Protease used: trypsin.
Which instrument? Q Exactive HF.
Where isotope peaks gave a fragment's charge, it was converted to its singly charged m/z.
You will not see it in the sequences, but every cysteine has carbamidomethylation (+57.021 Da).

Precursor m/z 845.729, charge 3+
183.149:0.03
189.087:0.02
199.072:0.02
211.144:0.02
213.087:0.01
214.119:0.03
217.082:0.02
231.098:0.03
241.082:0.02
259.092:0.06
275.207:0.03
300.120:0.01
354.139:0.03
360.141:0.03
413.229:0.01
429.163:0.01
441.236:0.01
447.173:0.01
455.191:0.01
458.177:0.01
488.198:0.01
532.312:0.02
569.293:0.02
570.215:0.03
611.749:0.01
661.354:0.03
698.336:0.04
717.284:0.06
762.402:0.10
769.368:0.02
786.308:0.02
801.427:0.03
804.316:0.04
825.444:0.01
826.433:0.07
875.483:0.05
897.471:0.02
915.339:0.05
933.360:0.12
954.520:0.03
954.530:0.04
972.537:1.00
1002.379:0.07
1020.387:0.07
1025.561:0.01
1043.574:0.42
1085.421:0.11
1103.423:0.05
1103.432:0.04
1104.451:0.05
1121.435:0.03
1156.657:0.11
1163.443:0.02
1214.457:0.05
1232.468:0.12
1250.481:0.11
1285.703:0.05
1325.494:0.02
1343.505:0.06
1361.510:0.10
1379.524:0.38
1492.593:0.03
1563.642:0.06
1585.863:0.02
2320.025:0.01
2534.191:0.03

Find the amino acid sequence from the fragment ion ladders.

The neutral mass is 2534.165 Da for the 3+ precursor at m/z 845.729.

y ladder (C-terminus first), start = water + proton (19.018):
y2 275.207: +256.189 = a mass that would fit K + K
y4 532.312: +257.105 = a gap (could be A + W, or E + Q, in either order)
y5 661.354: +129.042 = E
y6 762.402: +101.048 = T
y7 875.483: +113.081 = L/I
y8 972.537: +97.054 = P
y9 1043.574: +71.037 = A
y10 1156.657: +113.083 = L/I
y11 1285.703: +129.046 = E
From the last y ion to the whole peptide (MH+): 1249.47 = a gap of unknown composition

Here is the b series, read from the N-terminus and starting from a proton (1.007):
b2 217.082: +216.075 = a gap (could be D + T, or E + S, in either order)
b3 354.139: +137.057 = H
b4 455.191: +101.052 = T
b5 570.215: +115.024 = D
b6 717.284: +147.069 = F
b7 804.316: +87.032 = S
b8 933.360: +129.044 = E
b9 1020.387: +87.027 = S
b10 1121.435: +101.048 = T
b11 1250.481: +129.046 = E
b12 1379.524: +129.043 = E
b13 1492.593: +113.069 = L/I
b14 1563.642: +71.049 = A

Combined: [216.075]HTDFSESTEELAPLTE[257.105][256.189]. These steps give only the mass of each gap. Each L may be isoleucine.

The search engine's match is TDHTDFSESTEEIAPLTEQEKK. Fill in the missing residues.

- TD: calculated 216.075, observed 216.075
- QE: calculated 257.101, observed 257.105
- KK: calculated 256.190, observed 256.189
The whole peptide comes to 2534.166 Da, against 2534.165 measured.

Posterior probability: 99%
Assignments: 183.15 [int(PL-CO)] | 189.09 [a2] | 199.07 [b2-H2O] | 211.14 [int(PL)] | 213.09 [int(TE-H2O)] | 217.08 [b2] | 231.10 [int(TE)] | 241.08 [int(EE-H2O)] | 259.09 [int(EE)] | 275.21 [y2] | 354.14 [b3] | 360.14 [int(TEE)] | 441.24 [int(PLTE)] | 447.17 [int(ESTE)] | 455.19 [b4] | 458.18 [b8-H2O²⁺] | 488.20 [int(TEQE)] | 532.31 [y4] | 569.29 [int(PLTEQ)] | 570.22 [b5] | 661.35 [y5] | 698.34 [int(PLTEQE)] | 717.28 [b6] | 762.40 [y6] | 786.31 [b7-H2O] | 804.32 [b7] | 875.48 [y7] | 915.34 [b8-H2O] | 933.36 [b8] | 954.53 [y8-H2O] | 972.54 [y8] | 1002.38 [b9-H2O] | 1020.39 [b9] | 1025.56 [y9-H2O] | 1043.57 [y9] | 1103.43 [b10-H2O] | 1121.44 [b10] | 1156.66 [y10] | 1232.47 [b11-H2O] | 1250.48 [b11] | 1285.70 [y11] | 1361.51 [b12-H2O] | 1379.52 [b12] | 1492.59 [b13] | 1563.64 [b14]